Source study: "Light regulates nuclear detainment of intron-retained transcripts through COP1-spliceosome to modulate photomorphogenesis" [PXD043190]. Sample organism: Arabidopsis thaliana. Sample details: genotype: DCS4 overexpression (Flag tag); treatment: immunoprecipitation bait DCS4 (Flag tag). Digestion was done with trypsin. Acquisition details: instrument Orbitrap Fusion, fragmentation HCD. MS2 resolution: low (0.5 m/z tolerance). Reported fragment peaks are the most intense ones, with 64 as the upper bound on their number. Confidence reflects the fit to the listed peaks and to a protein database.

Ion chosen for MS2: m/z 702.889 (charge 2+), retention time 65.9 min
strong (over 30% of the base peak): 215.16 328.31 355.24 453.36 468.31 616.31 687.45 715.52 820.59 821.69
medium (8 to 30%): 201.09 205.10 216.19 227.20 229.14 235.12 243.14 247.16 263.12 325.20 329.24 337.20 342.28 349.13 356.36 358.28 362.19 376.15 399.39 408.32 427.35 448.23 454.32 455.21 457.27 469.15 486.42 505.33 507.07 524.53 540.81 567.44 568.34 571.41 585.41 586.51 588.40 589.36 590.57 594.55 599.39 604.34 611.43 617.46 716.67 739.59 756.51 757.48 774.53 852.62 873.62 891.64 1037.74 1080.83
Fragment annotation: y2 = 205.10 | b2 = 215.16 | b3 = 328.31 | a4 = 399.39 | b4 = 427.35 | a5 = 486.42 | b6-H2O = 567.44 | b6 = 585.41 | b6 13C = 586.51 | b8 = 739.59 | y8 = 820.59 | y8 13C = 821.69 | b9 = 852.62 | y9 or b10-H2O = 891.64 | b11 = 1037.74
Rank 1: TLLVSAPGLGQYVS (near certain)
Formula: C64H105N15O20
Calculated mass: 1403.7660 Da
Share of listed intensity explained: 36%
Backbone bonds with an ion: 8 of 13
Neutral mass: 1403.763 Da
Peptide ends: one end was not made by the enzyme
Residues whose order the peaks leave open: T1-L2, S5-A6, P7-G8, G10-Q11, V13-S14